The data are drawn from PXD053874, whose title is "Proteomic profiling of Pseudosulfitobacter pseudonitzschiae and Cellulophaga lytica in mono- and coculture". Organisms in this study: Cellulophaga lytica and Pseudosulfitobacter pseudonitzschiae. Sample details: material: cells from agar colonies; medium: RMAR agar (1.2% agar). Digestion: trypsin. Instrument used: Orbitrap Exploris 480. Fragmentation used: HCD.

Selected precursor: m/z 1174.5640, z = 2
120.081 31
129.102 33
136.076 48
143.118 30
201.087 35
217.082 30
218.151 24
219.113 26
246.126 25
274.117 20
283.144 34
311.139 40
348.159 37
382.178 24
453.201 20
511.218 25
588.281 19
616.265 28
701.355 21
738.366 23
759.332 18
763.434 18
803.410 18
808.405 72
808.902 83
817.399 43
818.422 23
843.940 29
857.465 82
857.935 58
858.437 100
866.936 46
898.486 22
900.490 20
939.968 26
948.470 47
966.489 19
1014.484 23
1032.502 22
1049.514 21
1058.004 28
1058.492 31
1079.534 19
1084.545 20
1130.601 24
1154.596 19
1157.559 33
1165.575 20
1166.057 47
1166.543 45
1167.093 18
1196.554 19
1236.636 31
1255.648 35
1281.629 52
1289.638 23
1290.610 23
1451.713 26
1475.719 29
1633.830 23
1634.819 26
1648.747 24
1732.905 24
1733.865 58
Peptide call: SWGGSLIRPEATGYGTVYFAES
Match probability: 90%
Mods: none
Monoisotopic mass: 2347.1121 Da
Explained intensity: 56%
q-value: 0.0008
Observed mass: 2347.113 Da
Stretches of unproven order: S1-W2, G3-L6, P9-A11, G13-Y14, G15-T16, F19-S22
Identified fragments: 120.081 (imm F), 136.076 (imm Y), 201.087 (internal-EA), 217.082 (y2-H2O), 219.113 (internal-FA), 246.126 (a2), 274.117 (b2), 283.144 (internal-YF-CO), 311.139 (internal-YF), 382.178 (internal-YFA), 453.201 (y4), 511.218 (internal-YFAE), 588.281 (b6), 616.265 (y5), 701.355 (b7), 738.366 (b14++), 808.405 (b16-H2O++), 808.902 (b16-NH3++), 817.399 (b16++), 857.465 (b8), 857.935 (b17-H2O++), 858.437 (b17-NH3++), 866.936 (b17++), 939.968 (b18-NH3++), 948.470 (b18++), 1154.596 (b11), 1165.575 (p-H2O++), 1166.057 (p-NH3++), 1255.648 (b12), 1475.719 (b14)